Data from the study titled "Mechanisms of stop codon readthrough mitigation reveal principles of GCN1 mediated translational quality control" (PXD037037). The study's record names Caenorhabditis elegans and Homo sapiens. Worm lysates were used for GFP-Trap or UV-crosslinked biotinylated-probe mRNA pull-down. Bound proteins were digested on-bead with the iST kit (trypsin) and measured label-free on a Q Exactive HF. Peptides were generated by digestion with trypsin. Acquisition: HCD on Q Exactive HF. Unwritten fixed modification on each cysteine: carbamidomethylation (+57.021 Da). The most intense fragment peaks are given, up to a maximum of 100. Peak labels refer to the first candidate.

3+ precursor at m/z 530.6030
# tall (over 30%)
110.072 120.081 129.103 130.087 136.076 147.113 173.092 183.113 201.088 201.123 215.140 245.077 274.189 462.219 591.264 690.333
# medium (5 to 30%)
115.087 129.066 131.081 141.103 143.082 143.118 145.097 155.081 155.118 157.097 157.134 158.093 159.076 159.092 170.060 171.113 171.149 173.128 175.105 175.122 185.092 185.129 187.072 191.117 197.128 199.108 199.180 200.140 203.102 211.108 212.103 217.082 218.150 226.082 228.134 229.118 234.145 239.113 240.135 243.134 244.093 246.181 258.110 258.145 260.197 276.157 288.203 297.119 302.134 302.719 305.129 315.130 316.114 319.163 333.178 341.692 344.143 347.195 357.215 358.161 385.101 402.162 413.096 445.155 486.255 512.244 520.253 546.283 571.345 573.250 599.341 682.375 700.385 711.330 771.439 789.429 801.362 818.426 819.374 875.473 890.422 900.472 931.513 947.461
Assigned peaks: 147.113 -> y1; 276.157 -> y2; 347.195 -> y3; 462.219 -> y4; 591.264 -> y5; 690.333 -> y6; 819.374 -> y7; 890.422 -> y8; 357.215 -> b3; 486.255 -> b4; 599.341 -> b5; 700.385 -> b6; 771.439 -> b7; 900.472 -> b8; 129.103 -> y1-H2O; 130.087 -> y1-NH3; 258.145 -> y2-H2O; 573.250 -> y5-H2O; 801.362 -> y7-H2O; 682.375 -> b6-H2O; 341.692 -> b6-H2O^2; 571.345 -> a5; 302.134 -> internal-TAE; 316.114 -> internal-EDA; 358.161 -> internal-IDE; 445.155 -> internal-EDAE
First choice: KIDEITAEVEDAEK
Probability correct: 99%
Runners-up: nothing close
Calculated mass: 1588.7832 Da
Error: +2.5 ppm
Share of listed intensity explained: 33%
From protein: 26S proteasome non-ATPase regulatory subunit 6 (rpn-7, Q20585)
Protein positions: 94-107
Taxon: Caenorhabditis elegans
Neutral mass: 1588.787 Da
Residues whose order the peaks leave open: K1-D3